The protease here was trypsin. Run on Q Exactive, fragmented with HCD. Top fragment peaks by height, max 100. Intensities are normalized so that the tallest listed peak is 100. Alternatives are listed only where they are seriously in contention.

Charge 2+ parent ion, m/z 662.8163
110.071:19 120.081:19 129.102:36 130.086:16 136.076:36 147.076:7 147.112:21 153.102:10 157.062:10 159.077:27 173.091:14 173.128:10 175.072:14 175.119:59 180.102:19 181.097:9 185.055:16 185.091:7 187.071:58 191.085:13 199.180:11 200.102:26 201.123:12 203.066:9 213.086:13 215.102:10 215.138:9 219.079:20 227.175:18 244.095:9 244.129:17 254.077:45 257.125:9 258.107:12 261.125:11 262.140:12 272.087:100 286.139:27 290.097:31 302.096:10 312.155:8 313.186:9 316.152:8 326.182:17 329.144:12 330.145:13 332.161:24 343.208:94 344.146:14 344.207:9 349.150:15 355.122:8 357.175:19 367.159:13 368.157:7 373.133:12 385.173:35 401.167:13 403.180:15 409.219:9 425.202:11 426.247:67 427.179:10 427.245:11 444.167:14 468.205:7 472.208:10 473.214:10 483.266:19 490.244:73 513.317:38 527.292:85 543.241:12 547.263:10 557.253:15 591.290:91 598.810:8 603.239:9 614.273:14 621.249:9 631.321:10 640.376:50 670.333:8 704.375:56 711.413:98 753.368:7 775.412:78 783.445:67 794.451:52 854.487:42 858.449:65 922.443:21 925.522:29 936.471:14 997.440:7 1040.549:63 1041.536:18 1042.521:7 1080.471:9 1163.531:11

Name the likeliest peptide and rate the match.
1) DSSLM(ox)AITPAM(ox)R (0.99)

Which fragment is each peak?
a2 (175.072); y1 (175.119); b2-H2O (185.055); b2 (203.066); b3-H2O (272.087); b3 (290.097); LM(ox)A internal (332.161); b4-H2O (385.173); b4 (403.180); y4-CH4SO (426.247); y4-NH3 (473.214); y4 (490.244); y5-CH4SO (527.292); b6-CH4SO (557.253); y5 (591.290); b6-H2O (603.239); b6 (621.249); y6-CH4SO (640.376); y6 (704.375); y7-CH4SO (711.413); y7 (775.412); y8-CH4SO (858.449); y8 (922.443)

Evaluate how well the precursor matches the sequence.
Theory gives m/z 662.8154; the error is then +1.3 ppm.

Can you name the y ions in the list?
y1, y4, y5, y6, y7 and y8.